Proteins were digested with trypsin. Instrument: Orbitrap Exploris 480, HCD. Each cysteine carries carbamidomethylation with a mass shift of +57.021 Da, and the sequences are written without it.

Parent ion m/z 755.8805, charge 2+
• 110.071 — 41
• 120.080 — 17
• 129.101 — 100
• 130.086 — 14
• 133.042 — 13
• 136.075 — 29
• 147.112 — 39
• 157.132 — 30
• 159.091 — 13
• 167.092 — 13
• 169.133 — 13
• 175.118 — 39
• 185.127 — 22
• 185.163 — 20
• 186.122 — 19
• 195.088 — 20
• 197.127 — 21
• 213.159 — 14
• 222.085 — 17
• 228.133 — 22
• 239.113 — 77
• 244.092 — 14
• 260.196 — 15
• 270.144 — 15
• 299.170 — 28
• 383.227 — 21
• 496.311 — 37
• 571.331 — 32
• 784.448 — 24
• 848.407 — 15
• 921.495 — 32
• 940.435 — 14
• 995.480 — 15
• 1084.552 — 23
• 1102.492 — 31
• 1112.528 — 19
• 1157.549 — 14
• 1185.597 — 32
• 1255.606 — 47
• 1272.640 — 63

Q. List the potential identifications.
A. THSTYHNVPWLR
Chance of being right: 99%

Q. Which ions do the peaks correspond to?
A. {"239.113": "b2", "1272.640": "y10", "1255.606": "y10-NH3", "110.071": "H immonium", "175.118": "y1", "921.495": "y7", "571.331": "y4", "1185.597": "y9", "136.075": "Y immonium", "784.448": "y6", "1084.552": "y8", "197.127": "int. VP", "940.435": "b8", "169.133": "int. VP-CO", "159.091": "W immonium"}

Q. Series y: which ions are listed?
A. y1, y4, y6, y7, y8, y9 and y10.

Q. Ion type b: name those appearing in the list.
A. b2 and b8.

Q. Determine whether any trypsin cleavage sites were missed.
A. None.